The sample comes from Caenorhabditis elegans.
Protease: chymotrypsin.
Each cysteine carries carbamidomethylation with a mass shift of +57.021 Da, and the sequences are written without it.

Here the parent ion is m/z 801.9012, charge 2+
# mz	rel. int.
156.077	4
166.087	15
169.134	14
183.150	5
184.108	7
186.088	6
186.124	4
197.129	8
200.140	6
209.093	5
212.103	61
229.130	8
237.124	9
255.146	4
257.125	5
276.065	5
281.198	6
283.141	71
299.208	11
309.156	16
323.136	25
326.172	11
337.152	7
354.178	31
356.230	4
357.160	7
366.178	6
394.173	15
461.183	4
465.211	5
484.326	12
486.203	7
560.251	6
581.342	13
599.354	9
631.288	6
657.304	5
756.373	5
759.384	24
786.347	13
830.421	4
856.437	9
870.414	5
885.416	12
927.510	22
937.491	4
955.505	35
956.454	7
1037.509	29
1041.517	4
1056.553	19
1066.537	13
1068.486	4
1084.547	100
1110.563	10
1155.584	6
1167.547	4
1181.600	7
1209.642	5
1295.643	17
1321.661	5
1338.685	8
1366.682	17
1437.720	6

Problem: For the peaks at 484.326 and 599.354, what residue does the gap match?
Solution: The difference is 115.028, which corresponds to aspartate (D), residue mass 115.027.

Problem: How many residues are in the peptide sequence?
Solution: Residue count: 15.

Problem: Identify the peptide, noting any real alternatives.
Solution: KAVGKDCPVEPNAAF, confident

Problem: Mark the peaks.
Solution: 166.087 (y1) | 200.140 (b2) | 237.124 (y2) | 257.125 (internal-NAA) | 281.198 (b3-18) | 283.141 (internal-PNA) | 299.208 (b3) | 326.172 (internal-PVE) | 354.178 (internal-PNAA) | 356.230 (b4) | 357.160 (internal-CPV) | 461.183 (internal-GKDC) | 484.326 (b5) | 486.203 (internal-CPVE) | 581.342 (b6-18) | 599.354 (b6) | 759.384 (b7) | 856.437 (b8) | 927.510 (a9) | 937.491 (b9-18) | 955.505 (b9) | 1056.553 (a10) | 1066.537 (b10-18) | 1084.547 (b10) | 1181.600 (b11) | 1295.643 (b12) | 1338.685 (a13) | 1366.682 (b13) | 1437.720 (b14)

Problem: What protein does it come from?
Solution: Glutamate dehydrogenase (gdh-1, Q23621), residues 457 to 471.

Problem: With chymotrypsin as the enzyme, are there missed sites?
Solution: Missed sites: 0.

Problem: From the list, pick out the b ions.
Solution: b2, b3, b4, b5, b6, b7, b8, b9, b10, b11, b12, b13 and b14.

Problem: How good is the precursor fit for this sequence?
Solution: A theoretical m/z of 801.9009 puts the error at +0.4 ppm.